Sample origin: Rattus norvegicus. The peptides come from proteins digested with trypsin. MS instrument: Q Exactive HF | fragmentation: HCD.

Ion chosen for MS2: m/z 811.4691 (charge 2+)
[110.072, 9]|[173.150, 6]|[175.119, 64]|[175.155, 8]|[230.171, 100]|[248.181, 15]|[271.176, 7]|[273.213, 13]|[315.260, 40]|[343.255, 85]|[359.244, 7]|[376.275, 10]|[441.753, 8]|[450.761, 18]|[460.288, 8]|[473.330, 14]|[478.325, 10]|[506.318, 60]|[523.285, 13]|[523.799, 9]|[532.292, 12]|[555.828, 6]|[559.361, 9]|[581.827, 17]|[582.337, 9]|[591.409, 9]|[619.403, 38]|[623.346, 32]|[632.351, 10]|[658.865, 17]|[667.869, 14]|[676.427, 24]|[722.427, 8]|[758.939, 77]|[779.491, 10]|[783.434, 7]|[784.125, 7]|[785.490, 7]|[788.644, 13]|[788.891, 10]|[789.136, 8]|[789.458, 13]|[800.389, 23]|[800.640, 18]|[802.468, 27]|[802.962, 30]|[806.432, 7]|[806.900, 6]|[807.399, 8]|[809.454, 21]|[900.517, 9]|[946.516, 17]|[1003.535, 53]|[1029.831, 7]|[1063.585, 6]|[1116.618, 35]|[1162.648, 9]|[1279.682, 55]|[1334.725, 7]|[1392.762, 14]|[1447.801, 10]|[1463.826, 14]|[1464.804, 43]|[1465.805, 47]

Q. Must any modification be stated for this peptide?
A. Yes. Present: a TMT 6/10/11-plex tag on the N-terminus.

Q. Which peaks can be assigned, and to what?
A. 175.119 is y1 +R; 359.244 is y3 +AI; 460.288 is y4 +T; 559.361 is y5 +V; 722.427 is y6 +Y; 809.454 is y7 +S; 946.516 is y8 +H; 1003.535 is y9 +G; 1116.618 is y10 +L; 1279.682 is y11 +Y; 343.255 is b1 +[TMT6plex]-L; 506.318 is b2 +Y; 619.403 is b3 +L; 676.427 is b4 +G; 900.517 is b6 +HS; 450.761 is b6²⁺; 1063.585 is b7 +Y; 532.292 is b7²⁺; 1162.648 is b8 +V; 581.827 is b8²⁺; 632.351 is b9²⁺ +T; 1334.725 is b10 +A; 667.869 is b10²⁺; 271.176 is y2-NH3; 441.753 is b6-H2O²⁺; 523.285 is b7-H2O²⁺; 623.346 is b9-H2O²⁺; 658.865 is b10-H2O²⁺; 315.260 is a1; 478.325 is a2; 591.409 is a3; 802.468 is p-H2O²⁺; 802.962 is p-NH3²⁺; 110.072 is immonium H; 230.171 is cleaved tag

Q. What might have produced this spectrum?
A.
* [TMT6plex]-LYLGHSYVTAIR, 99%